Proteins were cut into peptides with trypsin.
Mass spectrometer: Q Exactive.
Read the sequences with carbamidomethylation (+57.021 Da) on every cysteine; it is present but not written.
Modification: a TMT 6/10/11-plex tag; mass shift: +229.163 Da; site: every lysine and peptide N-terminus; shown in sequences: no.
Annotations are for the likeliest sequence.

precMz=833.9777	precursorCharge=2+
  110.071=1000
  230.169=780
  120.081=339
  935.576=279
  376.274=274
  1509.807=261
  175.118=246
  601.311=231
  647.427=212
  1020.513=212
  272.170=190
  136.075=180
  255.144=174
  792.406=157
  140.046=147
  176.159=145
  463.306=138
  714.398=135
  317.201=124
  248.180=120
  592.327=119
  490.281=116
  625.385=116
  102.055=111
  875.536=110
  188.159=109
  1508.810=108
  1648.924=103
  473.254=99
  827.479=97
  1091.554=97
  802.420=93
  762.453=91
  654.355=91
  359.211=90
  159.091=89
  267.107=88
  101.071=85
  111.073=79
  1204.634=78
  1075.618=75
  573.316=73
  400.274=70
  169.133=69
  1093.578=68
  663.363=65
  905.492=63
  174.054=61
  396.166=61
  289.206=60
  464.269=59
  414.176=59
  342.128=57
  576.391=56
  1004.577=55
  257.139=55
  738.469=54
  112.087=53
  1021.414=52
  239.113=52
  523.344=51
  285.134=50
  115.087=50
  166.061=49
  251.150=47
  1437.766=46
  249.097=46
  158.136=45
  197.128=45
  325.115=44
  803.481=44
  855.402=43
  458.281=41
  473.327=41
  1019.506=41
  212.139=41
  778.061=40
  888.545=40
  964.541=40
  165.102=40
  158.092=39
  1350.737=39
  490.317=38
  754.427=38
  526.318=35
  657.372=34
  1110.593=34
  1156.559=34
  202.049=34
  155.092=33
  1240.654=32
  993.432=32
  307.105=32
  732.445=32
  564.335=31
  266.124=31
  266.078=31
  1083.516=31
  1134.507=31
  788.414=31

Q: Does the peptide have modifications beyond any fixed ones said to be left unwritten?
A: No, nothing to report.

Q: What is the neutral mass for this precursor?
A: It is 1665.941 Da, since (m/z − 1.00728) × 2 gives that value.

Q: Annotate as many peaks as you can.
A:
ion	m/z
y1 +K	376.27
y2 +S	463.31
y3 +L	576.39
y4 +A	647.43
y5 +D	762.45
y6 +I	875.54
y7 +E	1004.58
y8 +A	1075.62
y10 +FQ	1350.74
b1 +S	317.20
b2 +F	464.27
b3 +Q	592.33
b4 +A	663.36
b5 +E	792.41
b6 +I	905.49
b7 +D	1020.51
b8 +A	1091.55
b9 +L	1204.63
a1	289.21
a3	564.34
Q immonium	101.07
E immonium	102.06
F immonium	120.08
cleaved tag	230.17

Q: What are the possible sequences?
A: SFQAEIDALSK (firm, 99%)

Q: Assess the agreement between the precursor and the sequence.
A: The deviation from the calculated m/z of 833.9744 is +3.9 ppm.

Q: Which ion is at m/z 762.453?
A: Ion: y5. m/z: 762.453. Corresponds to the last 5 residues (DALSK), charge 1+.

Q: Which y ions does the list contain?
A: y1, y2, y3, y4, y5, y6, y7, y8 and y10.

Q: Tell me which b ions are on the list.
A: b1, b2, b3, b4, b5, b6, b7, b8 and b9.